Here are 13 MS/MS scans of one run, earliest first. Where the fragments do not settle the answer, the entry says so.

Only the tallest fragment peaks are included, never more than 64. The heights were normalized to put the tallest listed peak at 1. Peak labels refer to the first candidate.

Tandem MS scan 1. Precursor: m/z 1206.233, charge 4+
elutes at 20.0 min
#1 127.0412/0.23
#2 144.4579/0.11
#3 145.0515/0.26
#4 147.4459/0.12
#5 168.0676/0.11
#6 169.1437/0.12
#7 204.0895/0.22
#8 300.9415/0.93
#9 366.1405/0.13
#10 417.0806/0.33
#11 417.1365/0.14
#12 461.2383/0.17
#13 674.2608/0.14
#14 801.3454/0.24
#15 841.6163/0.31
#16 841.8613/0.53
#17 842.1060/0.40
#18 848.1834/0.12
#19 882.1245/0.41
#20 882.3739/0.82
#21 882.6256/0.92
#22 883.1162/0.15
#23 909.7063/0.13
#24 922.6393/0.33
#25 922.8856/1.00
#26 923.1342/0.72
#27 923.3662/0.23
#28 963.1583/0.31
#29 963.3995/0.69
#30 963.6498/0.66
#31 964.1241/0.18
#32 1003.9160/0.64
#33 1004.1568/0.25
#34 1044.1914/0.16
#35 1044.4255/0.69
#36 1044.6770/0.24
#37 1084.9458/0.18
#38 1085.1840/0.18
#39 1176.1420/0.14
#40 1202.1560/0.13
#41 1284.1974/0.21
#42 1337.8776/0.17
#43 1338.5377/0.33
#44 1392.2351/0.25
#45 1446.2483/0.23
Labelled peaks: -
Rank 1: not identified

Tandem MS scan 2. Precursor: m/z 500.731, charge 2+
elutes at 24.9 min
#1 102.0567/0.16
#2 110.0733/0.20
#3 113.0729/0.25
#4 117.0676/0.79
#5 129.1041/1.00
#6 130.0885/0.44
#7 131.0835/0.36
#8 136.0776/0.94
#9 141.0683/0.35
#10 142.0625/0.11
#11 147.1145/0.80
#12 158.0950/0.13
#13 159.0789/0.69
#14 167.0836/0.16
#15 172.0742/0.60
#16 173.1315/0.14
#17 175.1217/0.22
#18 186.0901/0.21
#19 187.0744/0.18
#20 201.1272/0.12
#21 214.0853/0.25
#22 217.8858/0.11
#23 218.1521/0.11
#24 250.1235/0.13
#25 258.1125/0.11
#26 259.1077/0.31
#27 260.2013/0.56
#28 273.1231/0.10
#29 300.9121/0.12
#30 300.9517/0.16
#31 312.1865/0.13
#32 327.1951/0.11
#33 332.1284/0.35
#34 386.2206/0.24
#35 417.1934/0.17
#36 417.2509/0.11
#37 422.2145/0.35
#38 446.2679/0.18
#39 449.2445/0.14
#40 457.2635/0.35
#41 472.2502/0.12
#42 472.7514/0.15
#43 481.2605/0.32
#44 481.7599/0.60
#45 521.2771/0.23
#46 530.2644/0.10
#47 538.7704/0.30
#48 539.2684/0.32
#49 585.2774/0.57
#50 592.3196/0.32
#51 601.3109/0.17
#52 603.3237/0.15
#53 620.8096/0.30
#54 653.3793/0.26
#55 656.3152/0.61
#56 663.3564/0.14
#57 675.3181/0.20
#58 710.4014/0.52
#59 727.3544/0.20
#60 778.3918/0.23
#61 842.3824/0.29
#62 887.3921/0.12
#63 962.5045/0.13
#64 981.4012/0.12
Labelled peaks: -
Rank 1: unidentified

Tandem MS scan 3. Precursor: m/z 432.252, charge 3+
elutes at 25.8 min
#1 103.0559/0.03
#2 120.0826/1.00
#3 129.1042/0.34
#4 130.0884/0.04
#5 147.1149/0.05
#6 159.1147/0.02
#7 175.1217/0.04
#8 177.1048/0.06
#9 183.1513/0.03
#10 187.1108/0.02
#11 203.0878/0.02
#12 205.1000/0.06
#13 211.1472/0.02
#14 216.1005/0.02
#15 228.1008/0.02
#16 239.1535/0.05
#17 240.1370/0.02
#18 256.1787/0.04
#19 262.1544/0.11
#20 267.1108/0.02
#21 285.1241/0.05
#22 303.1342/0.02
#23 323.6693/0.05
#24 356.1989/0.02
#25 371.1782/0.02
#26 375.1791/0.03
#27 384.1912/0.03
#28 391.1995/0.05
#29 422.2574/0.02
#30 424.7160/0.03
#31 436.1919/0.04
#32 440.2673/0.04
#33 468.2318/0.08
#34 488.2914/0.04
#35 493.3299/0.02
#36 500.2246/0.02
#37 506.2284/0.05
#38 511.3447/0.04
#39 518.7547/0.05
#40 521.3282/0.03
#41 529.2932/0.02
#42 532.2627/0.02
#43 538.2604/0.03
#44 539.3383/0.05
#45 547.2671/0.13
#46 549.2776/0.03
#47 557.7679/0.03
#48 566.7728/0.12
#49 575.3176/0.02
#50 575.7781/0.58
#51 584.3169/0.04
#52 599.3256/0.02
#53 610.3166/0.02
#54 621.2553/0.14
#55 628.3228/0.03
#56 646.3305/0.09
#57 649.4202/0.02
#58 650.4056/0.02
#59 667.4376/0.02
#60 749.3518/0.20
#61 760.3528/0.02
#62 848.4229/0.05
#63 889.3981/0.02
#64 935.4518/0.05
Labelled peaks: -
Rank 1: not identified

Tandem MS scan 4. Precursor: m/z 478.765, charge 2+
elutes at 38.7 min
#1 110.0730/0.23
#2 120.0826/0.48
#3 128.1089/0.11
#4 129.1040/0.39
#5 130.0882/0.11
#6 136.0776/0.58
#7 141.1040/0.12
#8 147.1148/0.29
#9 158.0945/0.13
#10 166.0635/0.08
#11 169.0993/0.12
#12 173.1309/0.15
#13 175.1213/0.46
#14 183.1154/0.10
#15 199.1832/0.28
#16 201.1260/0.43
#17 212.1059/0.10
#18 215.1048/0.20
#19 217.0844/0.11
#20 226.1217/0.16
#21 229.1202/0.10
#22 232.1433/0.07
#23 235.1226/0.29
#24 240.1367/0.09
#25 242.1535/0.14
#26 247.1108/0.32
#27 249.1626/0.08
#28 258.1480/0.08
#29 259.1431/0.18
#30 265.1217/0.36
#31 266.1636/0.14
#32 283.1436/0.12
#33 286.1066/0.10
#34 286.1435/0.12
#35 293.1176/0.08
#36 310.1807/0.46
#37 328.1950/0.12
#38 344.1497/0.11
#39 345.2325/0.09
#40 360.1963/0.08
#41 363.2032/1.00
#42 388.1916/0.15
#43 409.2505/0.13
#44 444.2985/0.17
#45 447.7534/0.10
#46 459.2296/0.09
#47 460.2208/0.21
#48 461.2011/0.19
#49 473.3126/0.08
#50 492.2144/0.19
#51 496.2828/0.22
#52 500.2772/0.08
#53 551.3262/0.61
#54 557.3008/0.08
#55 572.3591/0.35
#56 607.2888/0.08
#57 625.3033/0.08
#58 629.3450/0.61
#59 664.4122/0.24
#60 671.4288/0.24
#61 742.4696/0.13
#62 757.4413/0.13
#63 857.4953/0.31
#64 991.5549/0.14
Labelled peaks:
129.1040,y1-H2O
130.0882,y1-NH3
136.0776,Y immonium
147.1148,y1
242.1535,internal AAV
265.1217,a2
293.1176,b2
310.1807,y2
388.1916,b3-H2O
409.2505,y3
459.2296,b4-H2O
551.3262,y5
664.4122,y6
Rank 1: EYIAAVYK
Conf.: strong, 85%
PTMs: none
Further peaks fit a co-eluting peptide: VNAVQVIGR, charge 2, m/z 478.29; its peaks: y1 175.1213, y2 232.1433, y3 345.2325, y4 444.2985, y5 572.3591, y6 671.4288, y7 742.4696

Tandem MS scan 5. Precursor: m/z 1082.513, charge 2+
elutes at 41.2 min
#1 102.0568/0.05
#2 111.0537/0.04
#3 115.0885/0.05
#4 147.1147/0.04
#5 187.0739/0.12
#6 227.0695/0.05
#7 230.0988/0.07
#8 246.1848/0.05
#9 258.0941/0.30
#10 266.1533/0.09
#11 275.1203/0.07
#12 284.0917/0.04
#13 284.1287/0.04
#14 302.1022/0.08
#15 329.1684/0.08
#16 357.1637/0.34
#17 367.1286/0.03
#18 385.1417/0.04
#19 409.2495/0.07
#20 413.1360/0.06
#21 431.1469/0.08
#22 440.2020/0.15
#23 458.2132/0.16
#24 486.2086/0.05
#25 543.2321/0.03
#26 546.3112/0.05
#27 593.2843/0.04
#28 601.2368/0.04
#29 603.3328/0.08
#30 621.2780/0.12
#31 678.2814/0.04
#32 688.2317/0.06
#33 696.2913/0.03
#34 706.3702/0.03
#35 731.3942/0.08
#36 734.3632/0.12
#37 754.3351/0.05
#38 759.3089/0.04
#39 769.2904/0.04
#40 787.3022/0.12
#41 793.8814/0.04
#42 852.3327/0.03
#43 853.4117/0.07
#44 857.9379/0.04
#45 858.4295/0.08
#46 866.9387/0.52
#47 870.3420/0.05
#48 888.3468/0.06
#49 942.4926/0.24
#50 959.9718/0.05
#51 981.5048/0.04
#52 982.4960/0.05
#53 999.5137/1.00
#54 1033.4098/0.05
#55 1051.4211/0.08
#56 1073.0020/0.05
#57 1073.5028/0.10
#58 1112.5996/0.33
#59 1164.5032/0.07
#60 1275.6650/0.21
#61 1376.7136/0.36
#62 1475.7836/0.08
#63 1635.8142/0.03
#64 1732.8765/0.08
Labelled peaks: -
Rank 1: no peptide assigned

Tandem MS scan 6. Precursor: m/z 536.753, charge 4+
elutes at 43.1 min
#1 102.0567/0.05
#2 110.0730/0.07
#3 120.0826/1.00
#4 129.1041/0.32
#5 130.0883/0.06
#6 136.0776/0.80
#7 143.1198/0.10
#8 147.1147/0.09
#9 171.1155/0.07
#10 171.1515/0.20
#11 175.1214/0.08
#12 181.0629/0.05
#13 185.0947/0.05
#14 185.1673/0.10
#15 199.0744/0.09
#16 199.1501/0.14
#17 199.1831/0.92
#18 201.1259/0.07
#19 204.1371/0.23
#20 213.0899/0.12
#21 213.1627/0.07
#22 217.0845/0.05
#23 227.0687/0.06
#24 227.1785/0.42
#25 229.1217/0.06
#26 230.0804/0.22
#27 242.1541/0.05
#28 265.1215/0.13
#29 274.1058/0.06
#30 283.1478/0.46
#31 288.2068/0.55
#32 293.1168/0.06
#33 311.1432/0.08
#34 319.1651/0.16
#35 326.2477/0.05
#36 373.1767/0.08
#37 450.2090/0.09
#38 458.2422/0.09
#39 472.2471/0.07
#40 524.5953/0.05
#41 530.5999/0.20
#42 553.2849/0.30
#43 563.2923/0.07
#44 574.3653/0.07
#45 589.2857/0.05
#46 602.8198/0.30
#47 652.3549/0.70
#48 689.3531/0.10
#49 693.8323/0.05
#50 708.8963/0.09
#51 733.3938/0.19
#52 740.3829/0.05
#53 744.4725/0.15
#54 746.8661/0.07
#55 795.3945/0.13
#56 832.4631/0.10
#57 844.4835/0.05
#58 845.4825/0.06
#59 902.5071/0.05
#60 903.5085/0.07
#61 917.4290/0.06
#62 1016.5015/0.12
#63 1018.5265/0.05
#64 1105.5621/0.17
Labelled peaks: -
Rank 1: no peptide assigned

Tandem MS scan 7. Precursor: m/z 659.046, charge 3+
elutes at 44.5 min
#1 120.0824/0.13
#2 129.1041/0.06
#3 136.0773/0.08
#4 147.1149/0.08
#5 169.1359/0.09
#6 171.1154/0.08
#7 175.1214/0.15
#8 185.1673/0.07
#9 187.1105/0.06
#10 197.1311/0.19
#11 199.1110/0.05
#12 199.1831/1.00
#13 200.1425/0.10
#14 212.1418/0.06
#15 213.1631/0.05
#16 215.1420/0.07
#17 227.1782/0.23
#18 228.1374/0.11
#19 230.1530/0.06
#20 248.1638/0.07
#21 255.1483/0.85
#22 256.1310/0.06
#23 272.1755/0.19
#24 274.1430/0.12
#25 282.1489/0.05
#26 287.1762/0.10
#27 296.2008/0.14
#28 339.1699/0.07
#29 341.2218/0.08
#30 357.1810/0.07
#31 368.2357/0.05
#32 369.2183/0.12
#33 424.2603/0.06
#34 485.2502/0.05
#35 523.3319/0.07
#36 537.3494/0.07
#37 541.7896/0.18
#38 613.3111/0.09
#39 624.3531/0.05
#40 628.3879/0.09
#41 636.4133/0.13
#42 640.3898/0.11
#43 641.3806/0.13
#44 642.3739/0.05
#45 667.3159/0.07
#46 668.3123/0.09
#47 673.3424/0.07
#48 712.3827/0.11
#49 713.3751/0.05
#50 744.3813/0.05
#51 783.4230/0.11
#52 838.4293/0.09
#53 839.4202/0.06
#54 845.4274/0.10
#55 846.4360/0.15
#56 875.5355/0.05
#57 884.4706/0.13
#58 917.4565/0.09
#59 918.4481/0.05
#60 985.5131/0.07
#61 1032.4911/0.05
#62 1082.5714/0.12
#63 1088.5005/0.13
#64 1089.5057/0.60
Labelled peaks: -
Rank 1: none found

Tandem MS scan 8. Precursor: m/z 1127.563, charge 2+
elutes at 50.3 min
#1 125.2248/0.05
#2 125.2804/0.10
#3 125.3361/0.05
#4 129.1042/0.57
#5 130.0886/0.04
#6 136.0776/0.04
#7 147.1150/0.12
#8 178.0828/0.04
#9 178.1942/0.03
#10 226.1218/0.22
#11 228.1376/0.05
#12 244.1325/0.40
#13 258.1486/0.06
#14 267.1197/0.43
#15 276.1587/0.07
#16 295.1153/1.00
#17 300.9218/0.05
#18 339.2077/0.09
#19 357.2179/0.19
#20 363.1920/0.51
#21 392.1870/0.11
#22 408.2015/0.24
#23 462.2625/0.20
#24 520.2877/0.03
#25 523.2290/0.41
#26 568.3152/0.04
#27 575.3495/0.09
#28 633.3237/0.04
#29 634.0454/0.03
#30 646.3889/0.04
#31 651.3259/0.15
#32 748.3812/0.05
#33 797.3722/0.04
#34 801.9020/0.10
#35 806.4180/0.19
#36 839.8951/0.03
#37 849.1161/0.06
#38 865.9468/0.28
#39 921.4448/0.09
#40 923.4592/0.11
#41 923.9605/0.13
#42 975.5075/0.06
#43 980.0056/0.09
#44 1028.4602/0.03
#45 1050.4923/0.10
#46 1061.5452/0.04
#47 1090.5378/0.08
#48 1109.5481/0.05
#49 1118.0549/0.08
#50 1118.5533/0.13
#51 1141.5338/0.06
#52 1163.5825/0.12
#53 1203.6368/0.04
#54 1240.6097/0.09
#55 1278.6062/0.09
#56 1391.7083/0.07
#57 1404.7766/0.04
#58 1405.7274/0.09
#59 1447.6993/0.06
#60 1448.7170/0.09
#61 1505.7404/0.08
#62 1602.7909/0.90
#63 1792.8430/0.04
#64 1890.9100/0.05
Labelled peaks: -
Rank 1: unassigned

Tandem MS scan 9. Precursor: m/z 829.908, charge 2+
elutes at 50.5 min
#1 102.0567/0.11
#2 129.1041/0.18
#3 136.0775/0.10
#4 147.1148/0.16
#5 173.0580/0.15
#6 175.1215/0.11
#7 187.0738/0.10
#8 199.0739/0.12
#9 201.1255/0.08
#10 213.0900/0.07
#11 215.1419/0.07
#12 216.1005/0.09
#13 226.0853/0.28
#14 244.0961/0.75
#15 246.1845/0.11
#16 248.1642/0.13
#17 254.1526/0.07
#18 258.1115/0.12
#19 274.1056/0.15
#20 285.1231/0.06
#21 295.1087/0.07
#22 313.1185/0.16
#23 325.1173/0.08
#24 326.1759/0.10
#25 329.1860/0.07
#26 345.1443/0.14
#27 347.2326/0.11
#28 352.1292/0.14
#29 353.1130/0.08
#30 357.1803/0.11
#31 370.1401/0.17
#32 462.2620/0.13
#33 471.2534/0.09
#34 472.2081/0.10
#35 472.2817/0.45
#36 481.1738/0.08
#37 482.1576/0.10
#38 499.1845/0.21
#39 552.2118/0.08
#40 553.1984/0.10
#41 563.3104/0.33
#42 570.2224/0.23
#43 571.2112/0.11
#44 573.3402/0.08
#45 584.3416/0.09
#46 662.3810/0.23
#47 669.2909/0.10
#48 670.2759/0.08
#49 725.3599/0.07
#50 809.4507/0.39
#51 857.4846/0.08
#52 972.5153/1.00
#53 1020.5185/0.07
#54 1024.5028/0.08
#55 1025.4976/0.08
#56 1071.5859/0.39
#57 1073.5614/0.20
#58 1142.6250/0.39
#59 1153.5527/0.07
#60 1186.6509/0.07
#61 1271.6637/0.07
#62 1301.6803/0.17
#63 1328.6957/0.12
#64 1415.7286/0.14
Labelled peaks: -
Rank 1: unassigned

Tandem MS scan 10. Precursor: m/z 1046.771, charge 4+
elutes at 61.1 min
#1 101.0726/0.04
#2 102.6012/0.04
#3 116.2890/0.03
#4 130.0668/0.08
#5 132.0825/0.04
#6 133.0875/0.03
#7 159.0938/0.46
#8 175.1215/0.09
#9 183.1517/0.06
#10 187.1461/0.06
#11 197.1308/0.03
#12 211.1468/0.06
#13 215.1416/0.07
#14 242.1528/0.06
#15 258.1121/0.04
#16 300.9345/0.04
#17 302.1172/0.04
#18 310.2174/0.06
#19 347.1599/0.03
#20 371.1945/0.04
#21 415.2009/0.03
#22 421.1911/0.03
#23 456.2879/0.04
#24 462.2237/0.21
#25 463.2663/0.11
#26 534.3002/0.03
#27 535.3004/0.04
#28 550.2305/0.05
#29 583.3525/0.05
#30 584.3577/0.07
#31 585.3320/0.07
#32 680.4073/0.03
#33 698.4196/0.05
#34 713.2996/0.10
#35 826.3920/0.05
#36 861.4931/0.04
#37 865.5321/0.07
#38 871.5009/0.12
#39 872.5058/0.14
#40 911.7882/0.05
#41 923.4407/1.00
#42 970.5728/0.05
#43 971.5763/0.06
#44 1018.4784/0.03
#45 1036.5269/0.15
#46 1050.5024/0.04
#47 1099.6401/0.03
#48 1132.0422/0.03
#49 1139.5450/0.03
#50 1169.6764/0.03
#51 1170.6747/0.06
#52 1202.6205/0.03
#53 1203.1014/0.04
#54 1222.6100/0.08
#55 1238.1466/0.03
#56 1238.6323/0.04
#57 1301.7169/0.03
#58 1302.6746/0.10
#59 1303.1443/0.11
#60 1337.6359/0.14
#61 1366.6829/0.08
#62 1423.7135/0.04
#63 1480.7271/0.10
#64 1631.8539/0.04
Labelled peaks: -
Rank 1: no peptide assigned

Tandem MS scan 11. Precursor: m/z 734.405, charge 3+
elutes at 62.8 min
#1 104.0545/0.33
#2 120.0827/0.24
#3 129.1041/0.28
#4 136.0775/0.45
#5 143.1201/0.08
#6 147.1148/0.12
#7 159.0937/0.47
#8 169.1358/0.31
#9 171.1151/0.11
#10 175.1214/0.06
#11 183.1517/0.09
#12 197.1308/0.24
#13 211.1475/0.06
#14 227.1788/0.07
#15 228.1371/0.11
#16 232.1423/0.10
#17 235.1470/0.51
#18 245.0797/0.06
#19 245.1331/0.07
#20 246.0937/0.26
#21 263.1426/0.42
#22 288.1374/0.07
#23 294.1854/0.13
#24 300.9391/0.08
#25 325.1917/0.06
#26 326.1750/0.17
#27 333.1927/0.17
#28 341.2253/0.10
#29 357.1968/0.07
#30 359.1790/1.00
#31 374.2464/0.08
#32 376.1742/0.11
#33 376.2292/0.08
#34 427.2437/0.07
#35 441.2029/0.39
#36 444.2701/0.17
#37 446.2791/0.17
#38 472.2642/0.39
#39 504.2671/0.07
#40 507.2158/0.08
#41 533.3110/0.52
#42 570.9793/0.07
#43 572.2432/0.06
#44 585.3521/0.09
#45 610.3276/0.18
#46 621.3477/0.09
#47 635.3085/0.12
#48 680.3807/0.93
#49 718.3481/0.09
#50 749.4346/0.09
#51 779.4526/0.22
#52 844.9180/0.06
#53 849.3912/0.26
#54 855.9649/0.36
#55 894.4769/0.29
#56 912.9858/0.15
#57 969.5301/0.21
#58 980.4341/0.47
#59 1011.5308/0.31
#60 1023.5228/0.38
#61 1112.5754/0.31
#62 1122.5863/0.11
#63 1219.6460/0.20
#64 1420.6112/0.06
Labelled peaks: -
Rank 1: unknown

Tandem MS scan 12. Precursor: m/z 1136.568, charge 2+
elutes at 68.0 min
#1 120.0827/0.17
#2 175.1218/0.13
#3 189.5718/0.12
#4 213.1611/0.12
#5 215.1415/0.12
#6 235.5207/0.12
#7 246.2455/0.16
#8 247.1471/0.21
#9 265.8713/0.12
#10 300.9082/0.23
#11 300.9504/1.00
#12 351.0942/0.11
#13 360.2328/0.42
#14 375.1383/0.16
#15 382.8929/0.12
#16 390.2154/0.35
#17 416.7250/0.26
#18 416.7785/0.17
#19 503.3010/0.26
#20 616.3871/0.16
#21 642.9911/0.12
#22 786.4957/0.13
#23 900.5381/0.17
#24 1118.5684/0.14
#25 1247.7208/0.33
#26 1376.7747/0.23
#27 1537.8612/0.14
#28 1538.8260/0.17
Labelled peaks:
120.0827,F immonium
175.1218,y1
375.1383,b3
390.2154,y3
503.3010,y4
616.3871,y5
786.4957,y7
900.5381,y8
1247.7208,y11
1376.7747,y12
Rank 1: VC(cam)DNFM(ox)LESFLNGLIISQR
Conf.: strong, 90%
PTMs: carbamidomethylation on C2 and oxidation on M6

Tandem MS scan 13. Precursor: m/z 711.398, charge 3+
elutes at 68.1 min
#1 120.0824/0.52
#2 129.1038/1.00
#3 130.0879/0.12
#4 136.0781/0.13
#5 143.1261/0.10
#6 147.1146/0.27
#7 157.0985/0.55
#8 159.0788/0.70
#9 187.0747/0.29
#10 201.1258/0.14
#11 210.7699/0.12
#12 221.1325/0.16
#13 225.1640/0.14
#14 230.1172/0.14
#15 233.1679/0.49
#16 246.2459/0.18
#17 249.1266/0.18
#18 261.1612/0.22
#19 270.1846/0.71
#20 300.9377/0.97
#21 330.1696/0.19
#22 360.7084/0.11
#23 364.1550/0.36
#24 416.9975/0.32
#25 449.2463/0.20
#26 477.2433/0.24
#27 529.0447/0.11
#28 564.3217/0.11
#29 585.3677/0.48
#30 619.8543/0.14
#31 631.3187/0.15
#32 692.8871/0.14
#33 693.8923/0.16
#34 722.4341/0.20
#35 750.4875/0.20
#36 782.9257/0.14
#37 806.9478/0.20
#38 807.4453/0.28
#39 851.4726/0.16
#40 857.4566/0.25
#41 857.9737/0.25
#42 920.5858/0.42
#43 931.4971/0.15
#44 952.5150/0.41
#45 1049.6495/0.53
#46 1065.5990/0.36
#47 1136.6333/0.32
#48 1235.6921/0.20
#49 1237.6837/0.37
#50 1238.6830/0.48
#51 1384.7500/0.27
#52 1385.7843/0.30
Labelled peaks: -
Rank 1: none found

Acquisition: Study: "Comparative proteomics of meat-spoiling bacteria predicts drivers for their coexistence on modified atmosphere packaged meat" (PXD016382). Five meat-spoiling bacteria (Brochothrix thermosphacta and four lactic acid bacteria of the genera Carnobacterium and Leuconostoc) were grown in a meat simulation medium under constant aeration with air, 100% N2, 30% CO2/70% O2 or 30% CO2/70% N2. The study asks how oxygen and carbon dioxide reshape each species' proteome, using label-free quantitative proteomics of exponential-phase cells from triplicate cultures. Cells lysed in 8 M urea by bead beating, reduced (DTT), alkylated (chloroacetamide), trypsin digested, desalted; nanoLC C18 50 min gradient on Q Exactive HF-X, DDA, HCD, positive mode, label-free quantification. Experimental condition: material: bacterial cells; medium: meat simulation medium; time: exponential growth phase. Digestion protease: trypsin. Which instrument and fragmentation? Q Exactive HF-X and HCD.